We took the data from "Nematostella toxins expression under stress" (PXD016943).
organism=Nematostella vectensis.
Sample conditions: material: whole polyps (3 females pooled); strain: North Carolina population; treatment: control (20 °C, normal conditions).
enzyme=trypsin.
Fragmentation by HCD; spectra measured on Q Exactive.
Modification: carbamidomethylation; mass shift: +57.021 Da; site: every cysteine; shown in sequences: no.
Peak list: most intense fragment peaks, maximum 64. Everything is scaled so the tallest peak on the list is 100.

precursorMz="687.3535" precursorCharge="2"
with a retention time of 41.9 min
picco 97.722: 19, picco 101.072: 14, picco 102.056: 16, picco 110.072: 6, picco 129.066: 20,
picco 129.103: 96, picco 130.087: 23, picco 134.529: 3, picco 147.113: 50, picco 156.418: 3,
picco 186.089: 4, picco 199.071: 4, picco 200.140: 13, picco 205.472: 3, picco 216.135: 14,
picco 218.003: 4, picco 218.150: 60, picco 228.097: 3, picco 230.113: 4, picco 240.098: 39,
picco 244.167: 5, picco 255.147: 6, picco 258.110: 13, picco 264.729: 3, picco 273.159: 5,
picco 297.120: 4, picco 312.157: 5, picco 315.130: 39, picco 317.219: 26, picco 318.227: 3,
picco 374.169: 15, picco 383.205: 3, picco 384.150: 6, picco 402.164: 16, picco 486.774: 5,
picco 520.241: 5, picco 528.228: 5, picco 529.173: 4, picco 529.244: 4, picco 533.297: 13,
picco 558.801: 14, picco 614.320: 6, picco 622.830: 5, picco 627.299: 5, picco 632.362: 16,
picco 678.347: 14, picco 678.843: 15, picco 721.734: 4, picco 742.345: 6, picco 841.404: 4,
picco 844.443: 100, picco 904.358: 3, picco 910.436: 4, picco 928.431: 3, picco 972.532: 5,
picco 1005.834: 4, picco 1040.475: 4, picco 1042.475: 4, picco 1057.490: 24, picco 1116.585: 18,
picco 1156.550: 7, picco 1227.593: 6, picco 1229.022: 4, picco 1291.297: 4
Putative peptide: (ac)-SQGSKPDVSEVAK
Conf.: secure
Modifications: acetylation on the N-terminus; Monoisotopic mass: 1372.6834 Da; Matched intensity: 87%; Bonds covered: 11 of 12; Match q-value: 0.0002; Organism: Nematostella vectensis; Precursor neutral mass: 1372.692 Da; Order taken from the database: P6-D7
Annotation: 844.44 = y8, 129.10 = y1-18, 218.15 = y2, 147.11 = y1, 315.13 = b3, 240.10 = b2-18, 317.22 = y3, 1057.49 = b10, 130.09 = y1-17, 1116.59 = y11, 102.06 = a1, 632.36 = y6, 402.16 = b4, 374.17 = a4, 678.84 = prec-17^2+, 216.14 = internal SK, 558.80 = y11^2+, 101.07 = immonium Q, 678.35 = prec-18^2+, 258.11 = b2, 533.30 = y5, 200.14 = y2-18, 1156.55 = b11, 614.32 = y12-17^2+, 742.35 = b7, 384.15 = b4-18, 255.15 = internal GSK-18, 1227.59 = b12, 622.83 = y12^2+, 972.53 = y9, 528.23 = internal PDVSE, 486.77 = y9^2+, 312.16 = internal PDV, 520.24 = b10-18^2+, 627.30 = internal PDVSEV, 273.16 = internal GSK, 529.24 = b10^2+, 186.09 = internal QG, 841.40 = b8, 297.12 = b3-18, 910.44 = b9-18, 230.11 = a2, 928.43 = b9